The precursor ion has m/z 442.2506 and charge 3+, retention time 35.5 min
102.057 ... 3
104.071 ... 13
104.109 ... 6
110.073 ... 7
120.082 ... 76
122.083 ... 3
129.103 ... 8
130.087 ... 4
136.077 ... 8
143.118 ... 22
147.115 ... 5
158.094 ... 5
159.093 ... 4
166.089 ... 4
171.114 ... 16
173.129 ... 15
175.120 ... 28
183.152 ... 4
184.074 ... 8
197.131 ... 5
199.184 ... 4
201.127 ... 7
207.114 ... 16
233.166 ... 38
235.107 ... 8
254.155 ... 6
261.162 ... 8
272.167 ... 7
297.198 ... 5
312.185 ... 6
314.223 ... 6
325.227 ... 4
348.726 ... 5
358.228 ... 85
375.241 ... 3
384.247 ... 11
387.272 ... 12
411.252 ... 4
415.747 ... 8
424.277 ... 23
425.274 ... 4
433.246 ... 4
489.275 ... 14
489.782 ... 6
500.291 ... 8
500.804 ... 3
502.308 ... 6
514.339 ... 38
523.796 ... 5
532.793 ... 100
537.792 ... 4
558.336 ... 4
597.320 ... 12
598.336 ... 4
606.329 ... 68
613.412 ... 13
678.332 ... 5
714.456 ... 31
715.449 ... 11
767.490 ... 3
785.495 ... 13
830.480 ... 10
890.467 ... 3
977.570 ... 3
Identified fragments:
y1 175.120
y3 387.272
y4 502.308
y6 715.449
y6²⁺ 358.228
y7 830.480
y7²⁺ 415.747
y8²⁺ 489.275
y9²⁺ 532.793
y10²⁺ 606.329
b2 261.162
y1-NH3 158.094
y10-H2O²⁺ 597.320
a2 233.166
int FS-CO 207.114
int FS 235.107
imm(F) 120.082
Best hit: IFSFDGK[Dimethyl]DVLR (very likely)
Mods: dimethylation on K7
Calculated mass: 1323.7187 Da
Precursor mass error: +8.5 ppm
Protein match: Collagen alpha-1(XVIII) chain (COL18A1, P39060)

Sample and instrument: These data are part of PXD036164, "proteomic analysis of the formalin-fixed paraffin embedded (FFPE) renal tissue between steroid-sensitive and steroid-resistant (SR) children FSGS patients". The specimen is from Homo sapiens. FFPE sections deparaffinized (xylene, ethanol series), lysed/reduced/alkylated at 99°C, trypsin digested, C18 desalted; EASY-nLC 1200 C18 75 min gradient on Q Exactive HF-X, DDA, HCD. Recorded for this sample: material: kidney biopsy, formalin-fixed paraffin-embedded; clinical group: focal segmental glomerulosclerosis (children). Protease for the digest: trypsin. The fragmentation method was HCD.